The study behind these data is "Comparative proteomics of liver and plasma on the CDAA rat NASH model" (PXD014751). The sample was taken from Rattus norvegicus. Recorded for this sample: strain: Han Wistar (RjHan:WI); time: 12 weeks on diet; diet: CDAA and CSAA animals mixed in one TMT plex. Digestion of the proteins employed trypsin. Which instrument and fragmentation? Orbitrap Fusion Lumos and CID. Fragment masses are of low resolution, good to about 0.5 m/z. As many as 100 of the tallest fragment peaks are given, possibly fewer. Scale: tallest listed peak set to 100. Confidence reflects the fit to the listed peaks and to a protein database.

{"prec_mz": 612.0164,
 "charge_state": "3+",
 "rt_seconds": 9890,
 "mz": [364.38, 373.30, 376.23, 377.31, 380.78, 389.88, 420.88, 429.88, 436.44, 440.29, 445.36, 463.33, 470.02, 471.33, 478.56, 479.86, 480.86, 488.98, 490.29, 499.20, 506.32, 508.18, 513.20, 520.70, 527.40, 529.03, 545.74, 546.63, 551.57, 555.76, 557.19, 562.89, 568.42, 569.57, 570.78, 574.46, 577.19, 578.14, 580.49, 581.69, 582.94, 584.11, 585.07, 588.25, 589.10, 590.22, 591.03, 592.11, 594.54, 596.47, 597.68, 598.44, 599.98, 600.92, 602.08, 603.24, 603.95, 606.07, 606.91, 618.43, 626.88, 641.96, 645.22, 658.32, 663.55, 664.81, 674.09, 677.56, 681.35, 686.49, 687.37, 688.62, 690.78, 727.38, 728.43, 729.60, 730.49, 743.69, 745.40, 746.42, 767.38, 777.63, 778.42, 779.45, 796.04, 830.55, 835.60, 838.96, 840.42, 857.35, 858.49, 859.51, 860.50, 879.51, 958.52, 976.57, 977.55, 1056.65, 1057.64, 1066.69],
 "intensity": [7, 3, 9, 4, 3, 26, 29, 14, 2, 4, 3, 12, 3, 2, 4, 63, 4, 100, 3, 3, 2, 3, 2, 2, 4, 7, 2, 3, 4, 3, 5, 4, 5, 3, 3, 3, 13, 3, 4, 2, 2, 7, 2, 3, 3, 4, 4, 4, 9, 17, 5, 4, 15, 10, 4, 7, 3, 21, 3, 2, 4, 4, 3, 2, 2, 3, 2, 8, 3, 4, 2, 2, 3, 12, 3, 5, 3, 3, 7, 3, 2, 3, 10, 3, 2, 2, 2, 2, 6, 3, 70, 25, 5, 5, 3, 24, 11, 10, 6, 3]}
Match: (+229.16)-SLVESIPTPSMSK(+229.16), confident, 99%
Molecular formula: C75[13C]8H142N16[15N]2O25S
Mass error: -2.7 ppm
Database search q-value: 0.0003
Neutral mass: 1833.027 Da
Order not shown by the fragments: S1-E4, S10-M11
Fragment annotation:
| m/z | ion |
|---|---|
| 376.23 | y1 |
| 389.88 | y5++ |
| 420.88 | b6-H2O++ |
| 429.88 | b6++ |
| 463.33 | y2 |
| 479.86 | y7-H2O++ |
| 488.98 | y7++ |
| 606.07 | prec-H2O+++ |
| 658.32 | b4 |
| 677.56 | b11-H2O++ |
| 681.35 | y4 |
| 727.38 | b5-H2O |
| 728.43 | b5-H2O M+1 |
| 745.40 | b5 |
| 746.42 | b5 M+1 |
| 778.42 | y5 |
| 779.45 | y5 M+1 |
| 858.49 | b6 |
| 859.51 | b6 M+1 |
| 879.51 | y6 |
| 976.57 | y7 |
| 977.55 | y7 M+1 |
| 1056.65 | b8 |
| 1057.64 | b8 M+1 |